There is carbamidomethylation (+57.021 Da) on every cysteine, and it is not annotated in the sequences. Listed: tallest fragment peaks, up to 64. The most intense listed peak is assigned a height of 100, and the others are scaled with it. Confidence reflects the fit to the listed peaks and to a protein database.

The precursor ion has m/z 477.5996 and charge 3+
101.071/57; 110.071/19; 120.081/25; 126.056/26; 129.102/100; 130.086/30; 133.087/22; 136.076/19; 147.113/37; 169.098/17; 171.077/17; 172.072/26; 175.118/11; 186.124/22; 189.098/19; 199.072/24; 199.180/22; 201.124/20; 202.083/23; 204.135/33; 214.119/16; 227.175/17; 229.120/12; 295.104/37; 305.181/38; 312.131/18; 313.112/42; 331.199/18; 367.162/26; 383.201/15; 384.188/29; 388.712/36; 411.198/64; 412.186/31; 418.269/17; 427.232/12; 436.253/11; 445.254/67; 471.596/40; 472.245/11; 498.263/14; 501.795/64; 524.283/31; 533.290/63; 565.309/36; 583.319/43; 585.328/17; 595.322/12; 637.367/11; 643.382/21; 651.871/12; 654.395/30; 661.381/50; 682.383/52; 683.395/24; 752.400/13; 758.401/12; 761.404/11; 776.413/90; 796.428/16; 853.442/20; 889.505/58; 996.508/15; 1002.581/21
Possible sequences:
1. QSNVLLDKDITGK | near certain, 99%
PTMs: none | Elemental formula: C61H107N17O22 | Calculated monoisotopic mass: 1429.7777 Da | Error: -0.5 ppm | Matched intensity: 68% | Bonds covered: 10 of 12 | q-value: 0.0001
What each peak is:
129.102	y1-H2O
776.413	y7
445.254	y8^2
411.198	b4-H2O
501.795	y9^2
533.290	y5
889.505	y8
101.071	a1
661.381	y6
313.112	b3-NH3
471.596	precursor-H2O^3
305.181	y3
147.113	y1
388.712	y7^2
204.135	y2
412.186	b4-NH3
524.283	b5-H2O
130.086	y1-NH3
199.072	b2-NH3
202.083	int(SN)
186.124	y2-H2O
199.180	int(LL-CO)
1002.581	y9
643.382	y6-H2O
201.124	y4-NH3^2
312.131	b3-H2O
331.199	y6^2
418.269	y4
227.175	int(LL)
214.119	int(NV)
996.508	b9-NH3
498.263	b9-H2O^2
752.400	b7-H2O
229.120	int(LD)
758.401	y7-H2O
651.871	y12^2
436.253	y8-H2O^2
637.367	b6-H2O

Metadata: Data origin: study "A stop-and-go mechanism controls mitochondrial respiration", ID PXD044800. This sample is of Saccharomyces cerevisiae origin. Sample conditions: material: mitochondria. Protease: trypsin. Analysis was carried out on Orbitrap Exploris 480.